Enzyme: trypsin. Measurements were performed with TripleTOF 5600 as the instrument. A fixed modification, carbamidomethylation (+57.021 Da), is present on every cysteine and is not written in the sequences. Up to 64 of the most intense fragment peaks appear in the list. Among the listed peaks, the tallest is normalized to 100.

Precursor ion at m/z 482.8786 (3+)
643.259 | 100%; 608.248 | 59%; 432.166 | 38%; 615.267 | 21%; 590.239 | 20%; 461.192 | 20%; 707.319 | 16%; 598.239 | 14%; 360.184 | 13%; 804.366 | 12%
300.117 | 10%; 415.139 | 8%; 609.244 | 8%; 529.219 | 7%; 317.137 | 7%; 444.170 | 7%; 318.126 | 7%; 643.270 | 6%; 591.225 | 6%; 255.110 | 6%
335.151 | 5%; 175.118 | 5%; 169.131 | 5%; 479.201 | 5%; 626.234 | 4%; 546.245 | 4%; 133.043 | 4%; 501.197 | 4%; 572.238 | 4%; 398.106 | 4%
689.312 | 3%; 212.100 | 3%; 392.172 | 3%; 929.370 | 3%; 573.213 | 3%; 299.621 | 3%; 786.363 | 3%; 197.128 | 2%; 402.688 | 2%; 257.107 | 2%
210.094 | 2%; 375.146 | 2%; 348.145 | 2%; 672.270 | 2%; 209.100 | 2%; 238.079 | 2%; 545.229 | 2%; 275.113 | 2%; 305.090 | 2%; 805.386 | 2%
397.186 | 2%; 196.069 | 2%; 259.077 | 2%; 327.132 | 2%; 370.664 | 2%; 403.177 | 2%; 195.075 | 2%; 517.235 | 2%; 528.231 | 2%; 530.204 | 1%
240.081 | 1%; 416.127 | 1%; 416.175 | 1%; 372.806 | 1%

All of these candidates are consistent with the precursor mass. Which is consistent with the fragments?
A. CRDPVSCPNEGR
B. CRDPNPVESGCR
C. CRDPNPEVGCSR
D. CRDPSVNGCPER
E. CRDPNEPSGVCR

B, i.e. CRDPNPVESGCR.

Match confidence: confident
Ion assignments: 175.118 [y1]; 335.151 [y2]; 392.172 [y3]; 479.201 [y4]; 608.248 [y5]; 707.319 [y6]; 804.366 [y7]; 402.688 [y7++]; 317.137 [b2]; 432.166 [b3]; 529.219 [b4]; 643.259 [b5]; 370.664 [b6++]; 528.231 [b9++]; 318.126 [y2-NH3]; 375.146 [y3-NH3]; 461.192 [y4-H2O]; 590.239 [y5-H2O]; 591.225 [y5-NH3]; 689.312 [y6-H2O]; 786.363 [y7-H2O]; 300.117 [b2-NH3]; 415.139 [b3-NH3]; 626.234 [b5-NH3]; 133.043 [a1]; 615.267 [a5]; 197.128 [internal PV]; 305.090 [internal SGC]; 327.132 [internal DPN]